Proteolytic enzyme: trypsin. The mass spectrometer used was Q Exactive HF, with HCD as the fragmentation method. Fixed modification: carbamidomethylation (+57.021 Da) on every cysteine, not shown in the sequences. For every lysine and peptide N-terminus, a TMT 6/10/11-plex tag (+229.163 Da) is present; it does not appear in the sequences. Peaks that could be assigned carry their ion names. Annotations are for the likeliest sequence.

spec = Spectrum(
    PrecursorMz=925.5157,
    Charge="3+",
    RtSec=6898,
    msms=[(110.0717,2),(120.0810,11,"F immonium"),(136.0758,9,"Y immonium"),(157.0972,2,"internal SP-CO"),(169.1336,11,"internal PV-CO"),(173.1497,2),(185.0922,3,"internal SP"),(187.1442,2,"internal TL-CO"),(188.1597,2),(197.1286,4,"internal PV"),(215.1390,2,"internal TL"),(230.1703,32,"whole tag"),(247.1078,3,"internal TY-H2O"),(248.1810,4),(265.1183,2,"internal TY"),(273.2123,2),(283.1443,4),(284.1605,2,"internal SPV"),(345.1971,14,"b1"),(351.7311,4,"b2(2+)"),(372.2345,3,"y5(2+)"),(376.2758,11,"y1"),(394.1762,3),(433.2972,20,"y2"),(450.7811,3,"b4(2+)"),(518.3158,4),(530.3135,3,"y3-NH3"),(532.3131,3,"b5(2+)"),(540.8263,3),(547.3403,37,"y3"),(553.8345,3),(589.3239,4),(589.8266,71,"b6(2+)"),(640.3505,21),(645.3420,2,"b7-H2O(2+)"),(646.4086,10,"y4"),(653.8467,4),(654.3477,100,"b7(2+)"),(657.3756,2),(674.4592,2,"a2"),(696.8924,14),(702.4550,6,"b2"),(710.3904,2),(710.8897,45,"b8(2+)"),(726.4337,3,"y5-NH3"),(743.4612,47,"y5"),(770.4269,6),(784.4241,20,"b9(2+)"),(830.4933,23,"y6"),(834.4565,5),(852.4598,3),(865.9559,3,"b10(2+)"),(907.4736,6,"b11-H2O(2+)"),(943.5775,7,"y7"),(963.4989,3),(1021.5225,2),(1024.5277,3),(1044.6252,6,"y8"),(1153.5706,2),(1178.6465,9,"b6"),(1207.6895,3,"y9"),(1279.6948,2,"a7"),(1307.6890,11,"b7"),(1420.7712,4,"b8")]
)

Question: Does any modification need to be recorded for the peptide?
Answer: No modification to report.

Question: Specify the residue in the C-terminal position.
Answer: It is lysine (K).

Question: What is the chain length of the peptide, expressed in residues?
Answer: It has 18 residues.

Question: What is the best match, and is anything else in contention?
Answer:
#1 DKPTYDEIFYTLSPVNGK	0.99

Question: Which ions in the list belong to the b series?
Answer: b1, b2, b4, b5, b6, b7, b8, b9 and b10.

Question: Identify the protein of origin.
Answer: EH domain-containing protein 1 (EHD1, Q9H4M9), residues 444 to 461.

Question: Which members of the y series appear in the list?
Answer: y1, y2, y3, y4, y5, y6, y7, y8 and y9.